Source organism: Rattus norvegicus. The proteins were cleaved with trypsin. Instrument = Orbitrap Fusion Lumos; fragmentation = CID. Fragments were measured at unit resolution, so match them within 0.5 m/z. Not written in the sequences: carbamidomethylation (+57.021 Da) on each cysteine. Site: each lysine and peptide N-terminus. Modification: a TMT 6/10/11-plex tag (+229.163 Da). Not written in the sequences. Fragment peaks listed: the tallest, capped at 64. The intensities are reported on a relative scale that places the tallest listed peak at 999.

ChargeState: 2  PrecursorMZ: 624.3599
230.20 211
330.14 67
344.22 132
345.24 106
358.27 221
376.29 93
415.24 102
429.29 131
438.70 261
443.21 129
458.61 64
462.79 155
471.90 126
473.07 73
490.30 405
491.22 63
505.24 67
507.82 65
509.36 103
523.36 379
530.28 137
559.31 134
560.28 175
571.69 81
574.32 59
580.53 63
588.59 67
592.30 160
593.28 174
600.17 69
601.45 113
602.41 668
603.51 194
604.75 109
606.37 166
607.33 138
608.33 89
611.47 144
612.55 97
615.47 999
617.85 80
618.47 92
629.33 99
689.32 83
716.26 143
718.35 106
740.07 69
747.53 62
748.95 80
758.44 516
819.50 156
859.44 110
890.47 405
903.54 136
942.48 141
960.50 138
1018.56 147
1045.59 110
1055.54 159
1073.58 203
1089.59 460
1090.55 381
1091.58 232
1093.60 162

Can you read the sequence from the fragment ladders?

The precursor at m/z 624.3599, charge 2+, has a neutral mass of 1246.705 Da.

Beginning at water plus a proton (19.018), read the y ions from the C-terminus:
y(n) 490.30: +471.28 = a gap, perhaps K(+229.16) + N
y(n) 718.35: +228.05 = a gap, perhaps D + L/I, or E + V, or M + P, or N + N
y(n) 819.50: +101.15 = T
y(n) 890.47: +70.97 = A
Gap between the last y ion and the whole peptide (MH+): 357.24 = Q with the terminal +229.16

Beginning at a proton (1.007), read the b ions from the N-terminus:
b1 358.27: +357.26 = Q with the terminal +229.16
b2 429.29: +71.02 = A
b3 530.28: +100.99 = T
b4 629.33: +99.05 = V
b5 758.44: +129.11 = E
b6 859.44: +101.00 = T
b7 960.50: +101.06 = T
b8 1073.58: +113.08 = L/I
Remaining mass between the last b ion and MH+ - H2O: 156.12 = R

It matches QATVETTLR, which is 1246.708 Da by calculation. The ladders do not distinguish L from I.

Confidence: confident
What each peak is: y4 (490.30), y6 (718.35), y7 (819.50), y8 (890.47), b1 (358.27), b2 (429.29), b3 (530.28), b4 (629.33), b5 (758.44), b6 (859.44), b7 (960.50), b8 (1073.58), b4-18 (611.47), b7-18 (942.48), b8-18 (1055.54), a1 (330.14), a8 (1045.59), p-18^2 (615.47), y4 isotope (491.22)